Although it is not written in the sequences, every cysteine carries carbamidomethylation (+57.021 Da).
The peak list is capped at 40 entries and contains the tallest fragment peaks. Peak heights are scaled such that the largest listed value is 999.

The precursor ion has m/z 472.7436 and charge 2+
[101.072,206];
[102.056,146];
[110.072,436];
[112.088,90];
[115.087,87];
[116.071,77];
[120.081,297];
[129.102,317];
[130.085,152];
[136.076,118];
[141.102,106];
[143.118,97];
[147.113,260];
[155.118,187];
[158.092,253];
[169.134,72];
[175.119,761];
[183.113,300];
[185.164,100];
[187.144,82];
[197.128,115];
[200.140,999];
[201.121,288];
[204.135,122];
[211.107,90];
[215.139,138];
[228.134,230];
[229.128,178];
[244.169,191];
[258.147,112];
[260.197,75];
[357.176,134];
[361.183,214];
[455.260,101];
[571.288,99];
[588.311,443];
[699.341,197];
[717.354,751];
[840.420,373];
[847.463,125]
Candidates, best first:
#1 NLENLGER | 98%
PTMs: none
Elemental formula: C38H65N13O15
Calculated mass: 943.4723 Da
Intensity explained: 48%
Cleavages seen: 4 of 7
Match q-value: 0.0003
Precursor neutral mass: 943.473 Da
Order taken from the database: N1-L2, N4-L5, G6-E7
Identified fragments:
* 175.12 = y(1)
* 361.18 = y(3)
* 588.31 = y(5)
* 717.35 = y(6)
* 228.13 = b(2)
* 357.18 = b(3)
* 158.09 = y(1)-NH3
* 571.29 = y(5)-NH3
* 699.34 = y(6)-H2O
* 211.11 = b(2)-NH3
* 200.14 = a(2)
* 102.06 = immonium E
* 112.09 = immonium R-NH3

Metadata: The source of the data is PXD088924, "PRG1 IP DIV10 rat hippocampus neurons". Origin (species): Rattus norvegicus. Experimental condition: material: primary hippocampal neurons, immunoprecipitate; time: 10 days in vitro. The proteins were cleaved with trypsin. The mass spectrometer used for acquisition was Q Exactive HF-X. These are deconvoluted peaks, so an ion of higher charge, the precursor included, can appear at its 1+ m/z.